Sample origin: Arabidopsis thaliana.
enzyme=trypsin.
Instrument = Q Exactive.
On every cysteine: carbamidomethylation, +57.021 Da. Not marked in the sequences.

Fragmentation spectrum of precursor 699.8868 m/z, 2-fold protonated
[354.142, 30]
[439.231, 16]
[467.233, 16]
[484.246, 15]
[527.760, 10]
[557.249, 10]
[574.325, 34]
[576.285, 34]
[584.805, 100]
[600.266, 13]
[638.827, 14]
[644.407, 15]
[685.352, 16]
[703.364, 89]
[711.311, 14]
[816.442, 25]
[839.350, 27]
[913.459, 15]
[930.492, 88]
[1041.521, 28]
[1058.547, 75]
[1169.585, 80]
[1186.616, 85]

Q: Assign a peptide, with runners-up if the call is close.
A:
* VIQQNIENELAK (secure)

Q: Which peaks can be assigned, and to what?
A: 574.325 = y5; 584.805 = y10-H2O^2; 685.352 = y6-H2O; 703.364 = y6; 816.442 = y7; 913.459 = y8-NH3; 930.492 = y8; 1041.521 = y9-NH3; 1058.547 = y9; 1169.585 = y10-NH3; 1186.616 = y10

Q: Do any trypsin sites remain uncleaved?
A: Count: 0.